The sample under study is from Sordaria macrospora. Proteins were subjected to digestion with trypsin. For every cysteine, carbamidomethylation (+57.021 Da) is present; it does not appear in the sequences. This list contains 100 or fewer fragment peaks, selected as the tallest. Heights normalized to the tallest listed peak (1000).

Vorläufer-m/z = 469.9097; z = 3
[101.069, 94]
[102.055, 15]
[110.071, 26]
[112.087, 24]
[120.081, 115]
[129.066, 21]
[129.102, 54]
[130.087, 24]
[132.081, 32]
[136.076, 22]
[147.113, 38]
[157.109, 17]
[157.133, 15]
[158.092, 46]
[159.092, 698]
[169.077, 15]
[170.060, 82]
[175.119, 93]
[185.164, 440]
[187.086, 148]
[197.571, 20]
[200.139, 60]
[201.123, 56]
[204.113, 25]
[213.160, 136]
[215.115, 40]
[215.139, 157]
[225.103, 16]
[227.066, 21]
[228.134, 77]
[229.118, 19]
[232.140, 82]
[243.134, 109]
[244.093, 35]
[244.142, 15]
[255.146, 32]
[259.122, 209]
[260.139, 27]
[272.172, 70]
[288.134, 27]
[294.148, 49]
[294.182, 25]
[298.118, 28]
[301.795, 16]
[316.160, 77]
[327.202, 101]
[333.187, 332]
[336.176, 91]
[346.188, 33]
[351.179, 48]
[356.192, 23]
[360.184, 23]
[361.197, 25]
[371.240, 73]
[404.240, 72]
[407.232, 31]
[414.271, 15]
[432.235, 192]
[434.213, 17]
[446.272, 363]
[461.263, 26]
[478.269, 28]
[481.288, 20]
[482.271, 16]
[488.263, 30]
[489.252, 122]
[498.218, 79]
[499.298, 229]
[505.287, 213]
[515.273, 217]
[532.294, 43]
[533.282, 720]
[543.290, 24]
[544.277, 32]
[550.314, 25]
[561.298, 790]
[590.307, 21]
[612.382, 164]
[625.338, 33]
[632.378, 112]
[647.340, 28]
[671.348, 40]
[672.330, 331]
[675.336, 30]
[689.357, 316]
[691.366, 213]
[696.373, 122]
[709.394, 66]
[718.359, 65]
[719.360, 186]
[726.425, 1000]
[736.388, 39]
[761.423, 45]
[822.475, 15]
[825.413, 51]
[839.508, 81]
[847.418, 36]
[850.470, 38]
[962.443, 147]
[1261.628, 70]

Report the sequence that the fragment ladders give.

Converting the precursor at m/z 469.9097 (3+) to neutral mass gives 1406.707 Da.

The y ions, taken from the C-terminus, build up from water plus a proton (19.018):
y1 175.119: +156.101 = R
y2 232.140: +57.021 = G
y3 333.187: +101.047 = T
y4 446.272: +113.085 = L/I
y5 561.298: +115.026 = D
y6 689.357: +128.059 = Q
MH+ - last y ion: 718.36 = a stretch that the mass alone does not identify

b ladder, starting at 1.007 for a proton, read from the N-terminus:
b(n) 361.197: +360.190 = a stretch that the mass alone does not identify
b(n) 432.235: +71.038 = A
b(n) 533.282: +101.047 = T
b(n) 719.360: +186.078 = W
b(n) 847.418: +128.058 = Q
b(n) 962.443: +115.025 = D

These singly charged ions give only part of the sequence: [gap 360.190]ATWQDLTGR. Each L may be isoleucine.

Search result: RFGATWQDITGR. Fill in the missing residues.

The gap of 360.190 is RFG, calculated 360.191.
The peptide's calculated mass is 1406.705 Da.

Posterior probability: 99%
Matched peaks: 112.087 -> immonium R-NH3, 120.081 -> immonium F, 129.066 -> internal GA, 157.109 -> y1-H2O, 158.092 -> y1-NH3, 159.092 -> immonium W, 175.119 -> y1, 201.123 -> internal DI-CO, 215.115 -> y2-NH3, 215.139 -> internal IT, 229.118 -> internal DI, 232.140 -> y2, 244.093 -> internal QD, 260.139 -> internal TW-CO, 288.134 -> internal TW, 316.160 -> y3-NH3, 333.187 -> y3, 336.176 -> y6-H2O 2+, 351.179 -> b6-H2O 2+, 360.184 -> b6 2+, 361.197 -> b3, 404.240 -> a4, 432.235 -> b4, 446.272 -> y4, 505.287 -> a5, 515.273 -> b5-H2O, 533.282 -> b5, 543.290 -> y5-H2O, 561.298 -> y5, 671.348 -> y6-H2O, 672.330 -> y6-NH3, 689.357 -> y6, 691.366 -> a6, 719.360 -> b6, 847.418 -> b7, 962.443 -> b8